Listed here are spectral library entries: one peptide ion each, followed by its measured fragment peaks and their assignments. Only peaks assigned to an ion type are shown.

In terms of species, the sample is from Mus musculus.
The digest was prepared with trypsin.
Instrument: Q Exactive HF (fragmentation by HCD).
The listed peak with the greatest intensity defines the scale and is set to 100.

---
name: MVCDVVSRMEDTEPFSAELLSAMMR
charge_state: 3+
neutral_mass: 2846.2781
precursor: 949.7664
Mz: [104.053,120.081,175.119,203.121,217.134,231.117,245.128,306.160,314.147,318.111,332.160,417.179,437.199,449.152,508.237,532.238,548.219,595.268,645.326,676.838,708.352,821.438,890.425,1021.511,1108.548,1255.620,1265.527,1309.091,1309.590,1352.671,1366.571,1467.626,1495.623]
h: [24,13,25,95,60,43,42,15,24,13,32,11,22,29,38,30,18,100,12,33,85,60,12,52,78,26,40,15,33,74,12,14,85]
ann: ["Imm-M","Imm-F","y1","a2","int PF-CO","b2","int PF","y2","int PFS-H2O","int VCD","int PFS","int VCDV","y3","b4","y4","int PFSAE","b5","y5","int PFSAEL","y12^2+","y6","y7","b8","y9","y10","y11","b11","y23^2+","y23^2+ M+1","y12","b12","a13","b13"]
Match probability: 0.99

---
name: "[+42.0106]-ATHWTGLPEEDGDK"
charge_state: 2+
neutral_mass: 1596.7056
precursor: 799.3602
Mz: [110.072,129.103,130.086,147.113,211.119,239.115,262.139,319.160,324.170,334.150,352.161,356.146,425.193,434.189,471.170,510.245,538.241,563.230,639.289,643.219,678.300,692.311,692.815,696.307,771.311,781.400,789.326,809.393,902.411,959.429,1060.479,1246.558]
h: [85,15,12,26,10,10,8,30,23,23,100,6,6,19,14,13,34,16,15,14,10,16,16,20,9,11,85,24,7,34,59,43]
ann: ["Imm-H","y1-H2O","y1-NH3","y1","int TH-CO","int TH","y2","y3","a3","b3-H2O","b3","int PEE","int THW","y4","int PEED","a4","b4","y5","b5","int PEEDGD","b6-H2O","y12^2+","y12^2+ M+1","b6","y7-H2O","a7","y7","b7","y8","y9","y10","y11"]
Match probability: 0.99

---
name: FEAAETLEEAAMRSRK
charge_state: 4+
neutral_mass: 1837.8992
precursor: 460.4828
Mz: [102.055,115.087,120.081,129.102,130.086,143.082,147.113,187.144,201.087,215.139,249.124,272.123,277.118,348.155,374.715,410.234,419.191,465.750,474.756,530.273,539.277,595.819,631.271,646.339]
h: [17,5,33,7,5,6,8,6,5,5,12,5,16,18,5,20,7,5,37,20,100,17,8,8]
ann: ["Imm-E","int AA-CO","Imm-F","y1-H2O","y1-NH3","int AA","y1","int TL-CO","int EA","int TL","a2","int EAA","b2","b3","y6^2+","y7^2+","b4","y8-H2O^2+","y8^2+","y9-H2O^2+","y9^2+","y10^2+","b6-H2O","y11^2+"]
Match probability: 0.99